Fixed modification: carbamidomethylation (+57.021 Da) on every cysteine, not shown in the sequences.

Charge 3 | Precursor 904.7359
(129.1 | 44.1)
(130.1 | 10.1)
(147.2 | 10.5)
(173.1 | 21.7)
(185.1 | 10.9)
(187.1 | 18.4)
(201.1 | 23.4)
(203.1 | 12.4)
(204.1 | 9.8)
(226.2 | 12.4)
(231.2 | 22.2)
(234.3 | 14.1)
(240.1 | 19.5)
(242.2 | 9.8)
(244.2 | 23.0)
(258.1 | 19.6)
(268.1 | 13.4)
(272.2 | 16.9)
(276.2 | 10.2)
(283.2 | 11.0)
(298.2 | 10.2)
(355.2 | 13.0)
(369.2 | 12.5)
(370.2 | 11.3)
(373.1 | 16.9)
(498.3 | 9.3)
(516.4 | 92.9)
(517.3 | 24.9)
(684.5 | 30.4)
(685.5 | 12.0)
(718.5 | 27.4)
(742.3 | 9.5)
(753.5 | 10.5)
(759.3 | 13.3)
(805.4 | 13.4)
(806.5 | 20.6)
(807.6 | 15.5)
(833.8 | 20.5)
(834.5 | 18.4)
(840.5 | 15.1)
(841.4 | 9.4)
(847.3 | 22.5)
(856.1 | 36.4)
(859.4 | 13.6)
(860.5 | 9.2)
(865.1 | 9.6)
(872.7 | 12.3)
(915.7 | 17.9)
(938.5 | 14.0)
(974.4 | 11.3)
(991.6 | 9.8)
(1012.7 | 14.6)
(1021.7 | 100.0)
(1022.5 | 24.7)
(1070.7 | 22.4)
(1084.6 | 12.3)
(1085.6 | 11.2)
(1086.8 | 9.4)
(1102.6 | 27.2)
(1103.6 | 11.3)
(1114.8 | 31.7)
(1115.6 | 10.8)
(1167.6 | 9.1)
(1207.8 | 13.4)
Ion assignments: no ion series assigned
Best hit: no peptide assigned

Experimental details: The sample was prepared from Homo sapiens. The sample: material: fresh frozen brain tissue; clinical group: normal brain. Data were collected on Orbitrap Fusion Lumos. Low-resolution MS/MS; allow 0.5 m/z on fragment masses.